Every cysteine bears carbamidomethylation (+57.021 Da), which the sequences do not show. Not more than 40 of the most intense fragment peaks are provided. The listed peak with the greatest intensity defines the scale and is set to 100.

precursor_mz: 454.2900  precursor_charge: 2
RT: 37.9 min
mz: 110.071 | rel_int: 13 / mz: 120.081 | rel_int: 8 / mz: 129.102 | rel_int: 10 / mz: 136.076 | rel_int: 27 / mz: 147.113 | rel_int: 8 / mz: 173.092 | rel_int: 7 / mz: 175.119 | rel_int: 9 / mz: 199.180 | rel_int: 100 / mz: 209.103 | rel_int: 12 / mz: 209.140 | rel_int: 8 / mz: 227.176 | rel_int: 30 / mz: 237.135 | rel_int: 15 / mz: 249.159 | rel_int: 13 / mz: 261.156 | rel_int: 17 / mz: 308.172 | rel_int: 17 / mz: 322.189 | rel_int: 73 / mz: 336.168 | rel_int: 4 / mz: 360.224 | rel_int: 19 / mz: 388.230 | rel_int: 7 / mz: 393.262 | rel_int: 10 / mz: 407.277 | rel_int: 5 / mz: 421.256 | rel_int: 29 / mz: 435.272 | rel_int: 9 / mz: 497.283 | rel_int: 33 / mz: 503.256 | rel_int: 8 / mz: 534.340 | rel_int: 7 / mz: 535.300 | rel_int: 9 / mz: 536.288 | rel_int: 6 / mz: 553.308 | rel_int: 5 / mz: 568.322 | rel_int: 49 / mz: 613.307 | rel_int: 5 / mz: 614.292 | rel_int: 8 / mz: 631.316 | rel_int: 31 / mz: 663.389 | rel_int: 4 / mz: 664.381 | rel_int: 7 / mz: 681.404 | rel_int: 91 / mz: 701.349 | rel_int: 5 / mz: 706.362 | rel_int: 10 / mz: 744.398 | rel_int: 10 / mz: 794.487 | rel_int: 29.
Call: IIIAHVNK
Estimated probability: 99%
Formula: C42H74N12O10
Bonds covered: 7 of 7
Protein: Acetyl-CoA hydrolase/transferase N-terminal domain-containing protein (g.36013, A0A1B6F135)
Position in protein: 196-203
Annotation:
mz,ion
110.07,imm(H)
129.10,y1-H2O+
147.11,y1+
199.18,a2+
209.10,int. AH
209.14,int. HV-CO
227.18,b2+
237.14,int. HV
261.16,y2+
308.17,int. AHV
322.19,int. IAH
360.22,y3+
421.26,int. IAHV
435.27,int. IIAH
497.28,y4+
568.32,y5+
664.38,y6-NH3+
681.40,y6+
794.49,y7+

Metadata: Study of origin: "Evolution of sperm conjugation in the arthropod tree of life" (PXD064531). Digestion enzyme: trypsin. The mass spectrometer used for acquisition was Orbitrap Fusion Lumos.